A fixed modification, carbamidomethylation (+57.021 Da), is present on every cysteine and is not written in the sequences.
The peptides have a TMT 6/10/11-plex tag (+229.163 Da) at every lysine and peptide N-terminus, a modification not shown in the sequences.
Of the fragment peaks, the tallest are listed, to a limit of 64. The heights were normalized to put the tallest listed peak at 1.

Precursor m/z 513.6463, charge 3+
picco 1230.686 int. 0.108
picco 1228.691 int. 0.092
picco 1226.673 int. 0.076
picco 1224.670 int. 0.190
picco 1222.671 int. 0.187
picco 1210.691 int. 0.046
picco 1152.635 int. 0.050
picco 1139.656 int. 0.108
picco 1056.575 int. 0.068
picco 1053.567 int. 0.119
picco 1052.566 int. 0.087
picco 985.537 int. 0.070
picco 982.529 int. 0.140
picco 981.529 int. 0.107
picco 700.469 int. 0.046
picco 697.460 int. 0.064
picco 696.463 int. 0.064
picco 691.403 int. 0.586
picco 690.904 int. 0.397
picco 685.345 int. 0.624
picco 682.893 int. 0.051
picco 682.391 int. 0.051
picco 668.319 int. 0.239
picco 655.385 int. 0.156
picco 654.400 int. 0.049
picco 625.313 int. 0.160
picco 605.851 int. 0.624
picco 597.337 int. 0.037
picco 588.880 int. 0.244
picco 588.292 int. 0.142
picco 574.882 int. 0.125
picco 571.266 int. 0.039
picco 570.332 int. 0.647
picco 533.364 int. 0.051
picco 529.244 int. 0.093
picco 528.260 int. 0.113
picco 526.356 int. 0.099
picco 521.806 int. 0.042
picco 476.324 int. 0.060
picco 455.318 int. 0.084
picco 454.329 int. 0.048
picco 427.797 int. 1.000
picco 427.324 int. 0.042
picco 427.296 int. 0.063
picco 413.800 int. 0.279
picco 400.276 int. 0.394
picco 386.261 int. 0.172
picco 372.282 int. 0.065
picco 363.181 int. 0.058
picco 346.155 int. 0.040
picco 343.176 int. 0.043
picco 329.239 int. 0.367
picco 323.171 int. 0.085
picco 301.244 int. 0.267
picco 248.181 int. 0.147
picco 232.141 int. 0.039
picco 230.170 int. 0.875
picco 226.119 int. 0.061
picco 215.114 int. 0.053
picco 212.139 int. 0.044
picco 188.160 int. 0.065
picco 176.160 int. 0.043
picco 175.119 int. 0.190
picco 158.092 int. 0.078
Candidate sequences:
1. VAPKPPQMGR | 0.99
Chemical formula: C63[13C]8H121N17[15N]2O16S; Calculated mass: 1537.9168 Da; Error: +0.1 ppm; Share of listed intensity explained: 62%; Cleavages seen: 8 of 9; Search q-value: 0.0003
Interpreted peaks: 158.092 y1-NH3, 175.119 y1, 215.114 y2-NH3, 226.119 PQ internal, 230.170 whole tag, 232.141 y2, 301.244 a1, 323.171 PPQ internal, 329.239 b1, 343.176 y6^2, 346.155 y3-NH3, 363.181 y3, 372.282 a2, 400.276 b2, 427.324 PK-CO internal, 427.797 b4^2, 455.318 PK internal, 476.324 b5^2, 521.806 y7^2, 526.356 APK internal, 570.332 y8^2, 571.266 y5-NH3, 588.292 y5, 588.880 b7^2, 597.337 y9-NH3^2, 605.851 y9^2, 654.400 b8^2, 668.319 y6-NH3, 685.345 y6, 1139.656 y8, 1210.691 y9

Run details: This sample is of Rattus norvegicus origin. Experimental condition: material: whole brain. The digest was prepared with trypsin. Fragmentation by HCD; spectra measured on Orbitrap Fusion.